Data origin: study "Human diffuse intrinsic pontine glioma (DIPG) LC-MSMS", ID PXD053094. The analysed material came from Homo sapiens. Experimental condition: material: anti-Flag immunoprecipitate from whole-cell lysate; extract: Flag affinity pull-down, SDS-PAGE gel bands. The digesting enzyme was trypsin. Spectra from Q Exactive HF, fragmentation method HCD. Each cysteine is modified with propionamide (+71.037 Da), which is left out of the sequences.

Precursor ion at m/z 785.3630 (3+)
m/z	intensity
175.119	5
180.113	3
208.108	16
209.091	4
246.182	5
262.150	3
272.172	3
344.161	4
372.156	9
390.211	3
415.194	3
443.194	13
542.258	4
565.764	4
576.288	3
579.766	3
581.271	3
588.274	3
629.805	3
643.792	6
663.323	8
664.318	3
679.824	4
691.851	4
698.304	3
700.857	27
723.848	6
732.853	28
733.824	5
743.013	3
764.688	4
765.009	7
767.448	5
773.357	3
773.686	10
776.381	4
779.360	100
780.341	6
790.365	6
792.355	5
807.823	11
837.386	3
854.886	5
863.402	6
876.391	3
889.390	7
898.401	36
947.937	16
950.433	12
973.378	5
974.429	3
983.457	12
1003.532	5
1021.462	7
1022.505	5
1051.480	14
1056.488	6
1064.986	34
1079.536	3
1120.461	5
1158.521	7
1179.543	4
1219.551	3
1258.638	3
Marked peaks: no assignments
Putative IDs: not identified